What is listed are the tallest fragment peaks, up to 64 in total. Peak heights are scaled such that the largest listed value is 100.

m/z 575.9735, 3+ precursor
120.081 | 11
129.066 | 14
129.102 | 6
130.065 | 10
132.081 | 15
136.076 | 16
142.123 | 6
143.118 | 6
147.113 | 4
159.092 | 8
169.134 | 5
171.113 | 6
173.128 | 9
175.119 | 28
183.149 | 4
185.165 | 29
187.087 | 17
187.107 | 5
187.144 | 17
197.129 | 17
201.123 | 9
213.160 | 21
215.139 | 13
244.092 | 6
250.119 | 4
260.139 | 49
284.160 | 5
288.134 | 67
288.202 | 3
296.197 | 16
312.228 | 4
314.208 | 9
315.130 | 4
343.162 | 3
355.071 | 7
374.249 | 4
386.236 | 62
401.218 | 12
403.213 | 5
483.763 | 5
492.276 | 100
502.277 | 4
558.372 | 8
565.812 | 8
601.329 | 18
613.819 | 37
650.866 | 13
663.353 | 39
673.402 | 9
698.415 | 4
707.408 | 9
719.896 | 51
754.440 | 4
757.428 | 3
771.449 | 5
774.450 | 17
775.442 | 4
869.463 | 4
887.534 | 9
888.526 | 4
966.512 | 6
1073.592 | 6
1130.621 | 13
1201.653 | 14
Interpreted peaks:
* 175.119 = y1+ +R
* 403.213 = y3+ +PM
* 502.277 = y4+ +V
* 386.236 = y6++ +LR
* 492.276 = y8++ +PD
* 613.819 = y11++ +GAD
* 663.353 = y12++ +V
* 719.896 = y13++ +L
* 288.134 = b2+ +TW
* 401.218 = b3+ +L
* 754.440 = y6-NH3+
* 869.463 = y7-NH3+
* 966.512 = y8-NH3+
* 483.763 = y8-NH3++
* 260.139 = a2+
* 129.066 = internal GA
* 169.134 = internal VP-CO
* 185.165 = internal LV-CO
* 197.129 = internal VP
* 213.160 = internal LV
* 244.092 = internal GAD
* 343.162 = internal VGAD
* 159.092 = imm(W)
Hits:
  TWLVGADPDLRVPMR (near certain, 99%)
Error: -2.6 ppm
Matched intensity: 62%
Bonds covered: 8 of 14
From protein: Phosphomethylpyrimidine synthase (thiC, Q0RSJ3)
Protein positions: 83-97
Protein's organism: Frankia alni
Residues whose order the peaks leave open: T1-W2, G5-D7, P8-D9, L10-R11, P13-M14
Apparently also in the isolation window: ITVLVAGGELTDALARK/3 at m/z 576.34, with y1+ 147.113, b2+ 215.139, b3+ 314.208, y3+ 374.249, y5+ 558.372, y6+ 673.402, y7+ 774.450, y8+ 887.534, y10+ 1073.592, y11+ 1130.621, y12+ 1201.653

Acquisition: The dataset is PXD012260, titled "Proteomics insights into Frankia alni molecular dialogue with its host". Source species: Frankia alni ACN14a. Conditions of this sample: strain: ACN14a. enzyme=trypsin. Acquisition instrument: Q Exactive.